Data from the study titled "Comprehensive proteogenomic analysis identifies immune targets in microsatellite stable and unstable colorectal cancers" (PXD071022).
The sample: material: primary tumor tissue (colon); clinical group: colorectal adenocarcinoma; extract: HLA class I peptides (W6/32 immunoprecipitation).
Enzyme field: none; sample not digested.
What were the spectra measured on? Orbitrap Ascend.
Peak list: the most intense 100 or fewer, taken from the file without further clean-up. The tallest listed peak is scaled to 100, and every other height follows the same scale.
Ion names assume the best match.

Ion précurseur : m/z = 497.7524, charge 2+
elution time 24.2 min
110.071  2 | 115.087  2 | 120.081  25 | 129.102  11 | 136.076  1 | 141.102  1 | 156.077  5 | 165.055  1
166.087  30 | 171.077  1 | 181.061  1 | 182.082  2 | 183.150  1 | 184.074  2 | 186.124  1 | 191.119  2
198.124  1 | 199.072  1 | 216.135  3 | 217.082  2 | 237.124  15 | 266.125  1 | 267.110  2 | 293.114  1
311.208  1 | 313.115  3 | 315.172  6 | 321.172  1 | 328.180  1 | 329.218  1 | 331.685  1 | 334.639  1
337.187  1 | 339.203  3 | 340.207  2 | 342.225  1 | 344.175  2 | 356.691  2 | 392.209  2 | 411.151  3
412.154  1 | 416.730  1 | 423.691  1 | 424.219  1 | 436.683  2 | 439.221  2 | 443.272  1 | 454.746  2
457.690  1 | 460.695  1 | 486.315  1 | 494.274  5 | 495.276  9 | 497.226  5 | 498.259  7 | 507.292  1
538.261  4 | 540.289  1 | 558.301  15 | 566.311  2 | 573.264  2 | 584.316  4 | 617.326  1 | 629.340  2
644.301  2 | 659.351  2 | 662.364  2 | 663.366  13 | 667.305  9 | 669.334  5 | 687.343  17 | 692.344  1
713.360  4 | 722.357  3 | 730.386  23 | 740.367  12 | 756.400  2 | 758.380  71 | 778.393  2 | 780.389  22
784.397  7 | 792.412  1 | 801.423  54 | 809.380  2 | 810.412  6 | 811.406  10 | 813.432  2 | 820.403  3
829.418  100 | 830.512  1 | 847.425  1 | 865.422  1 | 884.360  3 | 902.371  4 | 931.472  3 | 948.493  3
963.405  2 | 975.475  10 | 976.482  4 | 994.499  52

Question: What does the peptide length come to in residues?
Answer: 9 residues long.

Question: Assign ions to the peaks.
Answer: b8 = 829.418 | b7 = 758.380 | a8 = 801.423 | p = 994.499 | y1 = 166.087 | imm(F) = 120.081 | a7 = 730.386 | b6 = 687.343 | y2 = 237.124 | b5 = 558.301 | b7-H2O = 740.367 | b8-H2O = 811.406 | b6-H2O = 669.334 | a6 = 659.351 | b6^2+ = 344.175 | int. TD = 217.082 | y7 = 809.380 | b3 = 342.225 | b5-H2O = 540.289 | b2 = 186.124 | int. TD-H2O = 199.072 | b4 = 443.272

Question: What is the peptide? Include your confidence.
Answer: GKRTDEAAF
ID confidence: confident

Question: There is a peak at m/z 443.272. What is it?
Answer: m/z 443.272 is assigned as b4, that is, the first 4 residues (GKRT), charge 1+.

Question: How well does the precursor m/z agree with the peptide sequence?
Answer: Since the calculated m/z is 497.7513, the error works out to +2.3 ppm.

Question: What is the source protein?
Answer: Protein S100-A4 (S100A4, P26447), residues 47 to 55.

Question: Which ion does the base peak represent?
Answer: For m/z 829.418, the assignment is b8: the first 8 residues (GKRTDEAA), charge 1+.